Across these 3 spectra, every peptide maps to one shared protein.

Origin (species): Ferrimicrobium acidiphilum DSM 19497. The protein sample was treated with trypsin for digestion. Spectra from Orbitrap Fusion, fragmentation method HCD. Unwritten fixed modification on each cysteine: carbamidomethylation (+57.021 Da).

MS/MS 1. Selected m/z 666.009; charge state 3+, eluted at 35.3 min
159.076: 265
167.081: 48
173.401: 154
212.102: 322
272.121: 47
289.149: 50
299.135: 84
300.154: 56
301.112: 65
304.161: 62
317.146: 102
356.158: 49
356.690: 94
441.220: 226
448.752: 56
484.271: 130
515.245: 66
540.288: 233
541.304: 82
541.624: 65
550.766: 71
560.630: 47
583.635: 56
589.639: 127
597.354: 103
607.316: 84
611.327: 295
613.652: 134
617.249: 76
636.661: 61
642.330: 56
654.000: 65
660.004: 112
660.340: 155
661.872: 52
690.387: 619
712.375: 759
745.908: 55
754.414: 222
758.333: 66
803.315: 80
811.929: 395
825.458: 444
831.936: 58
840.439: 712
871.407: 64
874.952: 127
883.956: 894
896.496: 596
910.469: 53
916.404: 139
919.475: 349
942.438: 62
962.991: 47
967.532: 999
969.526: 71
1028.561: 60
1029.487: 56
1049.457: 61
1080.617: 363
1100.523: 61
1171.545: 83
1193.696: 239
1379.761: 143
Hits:
#1 ASASGN[Deamidated]QGELIAAITAVHER	90%
#2 ASASGNQ[Deamidated]GELIAAITAVHER	5%
Localization is not certain.
Fragment matches (top candidate): 159.076 -> b_2 | 212.102 -> b_3-H2O | 289.149 -> a_4 | 299.135 -> b_4-H2O | 300.154 -> int. GEL | 301.112 -> int. GN[Deamidated]Q | 304.161 -> y_2 | 317.146 -> b_4 | 356.158 -> b_5-H2O | 356.690 -> y_6^2+ | 441.220 -> y_3 | 448.752 -> y_8^2+ | 484.271 -> y_9^2+ | 540.288 -> y_4 | 589.639 -> y_17^3+ | 597.354 -> y_11^2+ | 611.327 -> y_5 | 617.249 -> b_7 | 642.330 -> y_19^3+ | 660.004 -> precursor-H2O^3+ | 660.340 -> precursor-H2O^3+ isotope | 661.872 -> y_12^2+ | 690.387 -> y_13^2+ | 712.375 -> y_6 | 745.908 -> y_14-NH3^2+ | 754.414 -> y_14^2+ | 803.315 -> b_9 | 811.929 -> y_15^2+ | 825.458 -> y_7 | 840.439 -> y_16^2+ | 874.952 -> y_17-H2O^2+ | 883.956 -> y_17^2+ | 896.496 -> y_8 | 910.469 -> y_18-H2O^2+ | 916.404 -> b_10 | 919.475 -> y_18^2+ | 962.991 -> y_19^2+ | 967.532 -> y_9 | 1029.487 -> b_11 | 1080.617 -> y_10 | 1100.523 -> b_12 | 1193.696 -> y_11 | 1379.761 -> y_13

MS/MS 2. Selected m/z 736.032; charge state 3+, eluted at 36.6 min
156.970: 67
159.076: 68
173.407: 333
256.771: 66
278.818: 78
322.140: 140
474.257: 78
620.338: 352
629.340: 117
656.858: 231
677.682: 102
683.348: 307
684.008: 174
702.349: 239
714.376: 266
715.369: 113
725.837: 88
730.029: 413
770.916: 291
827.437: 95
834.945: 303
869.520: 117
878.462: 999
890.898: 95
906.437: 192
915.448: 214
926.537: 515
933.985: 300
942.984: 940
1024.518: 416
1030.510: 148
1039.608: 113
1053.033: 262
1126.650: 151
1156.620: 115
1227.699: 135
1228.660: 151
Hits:
#1 TGYESQLDHLDREIATMVK	99%
Fragment matches: 159.076 -> b_2 | 322.140 -> b_3 | 656.858 -> y_11^2+ | 683.348 -> y_17^3+ | 714.376 -> y_12^2+ | 730.029 -> precursor-H2O^3+ | 770.916 -> y_13^2+ | 834.945 -> y_14^2+ | 878.462 -> y_15^2+ | 906.437 -> b_16-H2O^2+ | 915.448 -> b_16^2+ | 933.985 -> y_16-H2O^2+ | 942.984 -> y_16^2+ | 1024.518 -> y_17^2+ | 1030.510 -> b_18^2+ | 1053.033 -> y_18^2+

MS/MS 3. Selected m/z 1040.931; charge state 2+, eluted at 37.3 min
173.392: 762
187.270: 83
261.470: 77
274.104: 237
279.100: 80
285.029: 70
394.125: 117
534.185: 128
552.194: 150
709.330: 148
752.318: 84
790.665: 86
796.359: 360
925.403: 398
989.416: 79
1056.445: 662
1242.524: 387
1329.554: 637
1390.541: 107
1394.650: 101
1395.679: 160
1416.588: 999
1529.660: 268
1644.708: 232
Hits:
#1 SADYDLSSWMESGGYQRE	99%
Fragment matches: 274.104 -> b_3 | 279.100 -> int. DY | 394.125 -> int. DYD | 534.185 -> b_5-H2O | 552.194 -> b_5 | 709.330 -> y_6 | 752.318 -> b_7 | 796.359 -> y_7 | 925.403 -> y_8 | 1056.445 -> y_9 | 1242.524 -> y_10 | 1329.554 -> y_11 | 1416.588 -> y_12 | 1529.660 -> y_13 | 1644.708 -> y_14

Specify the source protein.
Uncharacterized protein (FEAC_07740, A0A0D8FVP2).

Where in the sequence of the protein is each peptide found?
TGYESQLDHLDREIATMVK (9-27), ASASGNQGELIAAITAVHER (42-61), SADYDLSSWMESGGYQRE (75-92).

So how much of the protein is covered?
The protein has 264 residues and they cover 57 of them (22%).